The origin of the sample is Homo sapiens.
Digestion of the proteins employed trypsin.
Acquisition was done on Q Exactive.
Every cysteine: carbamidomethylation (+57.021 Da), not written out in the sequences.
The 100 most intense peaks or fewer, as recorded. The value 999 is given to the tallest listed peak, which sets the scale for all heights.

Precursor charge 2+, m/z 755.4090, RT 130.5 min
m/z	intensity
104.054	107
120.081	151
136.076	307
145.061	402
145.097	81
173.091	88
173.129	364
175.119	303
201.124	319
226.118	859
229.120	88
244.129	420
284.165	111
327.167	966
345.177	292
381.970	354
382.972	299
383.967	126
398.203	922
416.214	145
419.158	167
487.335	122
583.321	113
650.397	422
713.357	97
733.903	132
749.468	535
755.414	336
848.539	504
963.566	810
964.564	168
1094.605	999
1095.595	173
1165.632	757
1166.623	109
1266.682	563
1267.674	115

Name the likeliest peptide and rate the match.
(carb)-TVTAMDVVYALKR
Probability correct: 90%

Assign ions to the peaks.
imm. M at 104.054; imm. Y at 136.076; b1 at 145.061; int. TA-CO at 145.097; int. TA at 173.091; int. VT-CO at 173.129; y1 at 175.119; int. VT at 201.124; b2-H2O at 226.118; b2 at 244.129; b3-H2O at 327.167; b3 at 345.177; b4-H2O at 398.203; b4 at 416.214; int. TAMD at 419.158; y4 at 487.335; y10++ at 583.321; y5 at 650.397; y6 at 749.468; parent++ at 755.414; y7 at 848.539; y8 at 963.566; y8 isotope at 964.564; y9 at 1094.605; y10 at 1165.632; y11 at 1266.682

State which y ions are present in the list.
y1, y4, y5, y6, y7, y8, y9, y10 and y11.

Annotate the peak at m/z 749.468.
m/z 749.468 is y6: the last 6 residues (VYALKR), charge 1+.

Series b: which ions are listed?
b1, b2, b3 and b4.